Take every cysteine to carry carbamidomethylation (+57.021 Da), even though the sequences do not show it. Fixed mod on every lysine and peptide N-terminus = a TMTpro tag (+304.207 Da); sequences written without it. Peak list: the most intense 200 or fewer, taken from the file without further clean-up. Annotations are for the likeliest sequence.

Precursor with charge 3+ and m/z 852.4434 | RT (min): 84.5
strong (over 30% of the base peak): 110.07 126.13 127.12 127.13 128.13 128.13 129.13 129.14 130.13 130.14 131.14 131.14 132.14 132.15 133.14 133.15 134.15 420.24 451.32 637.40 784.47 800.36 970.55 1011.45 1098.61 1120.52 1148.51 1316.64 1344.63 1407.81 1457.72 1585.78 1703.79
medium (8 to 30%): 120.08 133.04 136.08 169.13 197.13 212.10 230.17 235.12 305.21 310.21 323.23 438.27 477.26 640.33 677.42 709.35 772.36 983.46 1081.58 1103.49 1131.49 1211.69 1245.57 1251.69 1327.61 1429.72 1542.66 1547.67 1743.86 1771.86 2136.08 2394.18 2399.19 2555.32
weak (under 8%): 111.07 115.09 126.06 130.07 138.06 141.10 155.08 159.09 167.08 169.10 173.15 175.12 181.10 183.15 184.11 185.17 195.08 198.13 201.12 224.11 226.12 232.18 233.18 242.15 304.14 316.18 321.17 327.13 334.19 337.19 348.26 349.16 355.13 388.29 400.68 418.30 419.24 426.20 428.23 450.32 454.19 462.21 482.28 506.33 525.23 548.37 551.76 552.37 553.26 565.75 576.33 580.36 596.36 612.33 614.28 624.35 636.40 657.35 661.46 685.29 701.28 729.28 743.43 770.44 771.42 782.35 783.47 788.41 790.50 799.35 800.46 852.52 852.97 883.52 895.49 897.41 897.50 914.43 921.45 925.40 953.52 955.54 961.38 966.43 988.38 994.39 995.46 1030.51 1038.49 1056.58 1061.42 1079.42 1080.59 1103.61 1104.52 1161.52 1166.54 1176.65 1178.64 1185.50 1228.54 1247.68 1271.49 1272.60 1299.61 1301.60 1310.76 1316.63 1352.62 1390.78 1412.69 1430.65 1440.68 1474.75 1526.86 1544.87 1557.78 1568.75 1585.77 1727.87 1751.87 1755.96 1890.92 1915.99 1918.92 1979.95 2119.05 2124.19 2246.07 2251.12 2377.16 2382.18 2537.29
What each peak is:
- immonium H, 110.07
- immonium H 13C, 111.07
- immonium F, 120.08
- reporter, 126.13
- reporter, 127.12
- reporter, 127.13
- reporter, 128.13
- reporter, 128.13
- reporter, 129.13
- reporter, 129.14
- reporter, 130.13
- reporter, 130.14
- reporter, 131.14
- reporter, 131.14
- reporter, 132.14
- reporter, 132.15
- immonium C(cam), 133.04
- reporter, 133.14
- reporter, 133.15
- reporter, 134.15
- immonium Y, 136.08
- immonium W, 159.09
- int. PV-CO, 169.13
- int. PN-CO, 184.11
- int. PV, 197.13
- int. PV 13C, 198.13
- int. PN, 212.10
- int. HP, 235.12
- int. IQ, 242.15
- cleaved tag, 305.21
- int. PVI, 310.21
- int. HPV, 334.19
- int. PNH, 349.16
- b1+, 420.24
- int. IQW, 428.23
- int. PVIQ, 438.27
- y1+, 451.32
- int. QWF, 462.21
- b2+, 477.26
- b7-H2O++, 565.75
- a3+, 612.33
- b8-H2O++, 614.28
- int. PVIQW, 624.35
- y2+, 637.40
- b3+, 640.33
- int. PVIQWF, 771.42
- a4+, 772.36
- b4-H2O+, 782.35
- y3+, 784.47
- b4+, 800.36
- b5+, 897.41
- y4-NH3+, 953.52
- y4+, 970.55
- a6+, 983.46
- b6+, 1011.45
- y5-NH3+, 1081.58
- y5+, 1098.61
- a7+, 1120.52
- b7-NH3+, 1131.49
- b7+, 1148.51
- y6+, 1211.69
- b8-NH3+, 1228.54
- b8+, 1245.57
- y7+, 1310.76
- a9+, 1316.64
- b9-NH3+, 1327.61
- b9+, 1344.63
- y8-NH3+, 1390.78
- y8+, 1407.81
- a10+, 1429.72
- b10-NH3+, 1440.68
- b10+, 1457.72
- y9+, 1544.87
- a11+, 1557.78
- b11-NH3+, 1568.75
- b11+, 1585.78
- a12+, 1743.86
- y11+, 1755.96
- b12+, 1771.86
- a13+, 1890.92
- y12+, 1915.99
- b13+, 1918.92
- y14-NH3+, 2119.05
- y14+, 2136.08
- prec+, 2555.32
Best candidate: N[Deamidated]GYCPNHPVIQWFWK (confidence 0.99)
Molecular formula: C109[13C]14H173N25[15N]4O28S
Calculated mass: 2554.3077 Da
Explained intensity: 82%
Backbone bonds with an ion: 14 of 14
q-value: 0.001
Protein: HECT-type E3 ubiquitin transferase (Nedd4l, A0A0G2JUY1)
Protein positions: 1117-1131
Neutral mass: 2554.308 Da
Order taken from the database: none

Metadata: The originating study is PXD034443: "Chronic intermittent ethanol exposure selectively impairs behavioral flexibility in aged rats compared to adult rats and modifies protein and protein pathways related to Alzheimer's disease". This sample is of Rattus norvegicus origin. Sample details: material: hippocampus; time: young adult (8 weeks old at start); tmt mix: ethanol gavage and water gavage rats; fraction: 16. Enzyme: trypsin. The mass spectrometer was Q Exactive HF.